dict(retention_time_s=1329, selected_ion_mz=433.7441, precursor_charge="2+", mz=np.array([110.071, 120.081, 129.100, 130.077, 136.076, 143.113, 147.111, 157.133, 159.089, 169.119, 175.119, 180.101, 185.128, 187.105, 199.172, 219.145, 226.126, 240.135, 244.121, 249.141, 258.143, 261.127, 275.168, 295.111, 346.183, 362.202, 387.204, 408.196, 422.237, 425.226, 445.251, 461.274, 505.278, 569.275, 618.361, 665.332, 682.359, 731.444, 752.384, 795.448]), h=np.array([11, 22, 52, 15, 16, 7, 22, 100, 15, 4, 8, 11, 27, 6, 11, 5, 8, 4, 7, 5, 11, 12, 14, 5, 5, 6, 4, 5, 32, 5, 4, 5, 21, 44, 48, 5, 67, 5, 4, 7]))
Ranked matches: {"ALIM[+15.9949]FQK": "99%"}
Modifications: oxidation on M4 | Chemical formula: C40H67N9O10S | Theoretical neutral mass: 865.4732 Da | Explained intensity: 69% | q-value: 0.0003 | Precursor neutral mass: 865.474 Da | Stretches of unproven order: none
Explained peaks: 120.08 (F immonium) | 147.11 (y1) | 157.13 (a2) | 185.13 (b2) | 258.14 (y2-NH3) | 261.13 (internal IM[+15.9949]) | 275.17 (y2) | 295.11 (internal M[+15.9949]F) | 408.20 (internal IM[+15.9949]F) | 422.24 (y3) | 425.23 (p-NH3²⁺) | 445.25 (b4) | 505.28 (y4-CH4SO) | 569.28 (y4) | 618.36 (y5-CH4SO) | 665.33 (y5-NH3) | 682.36 (y5) | 731.44 (y6-CH4SO) | 795.45 (y6)

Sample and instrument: Proteins were digested with trypsin.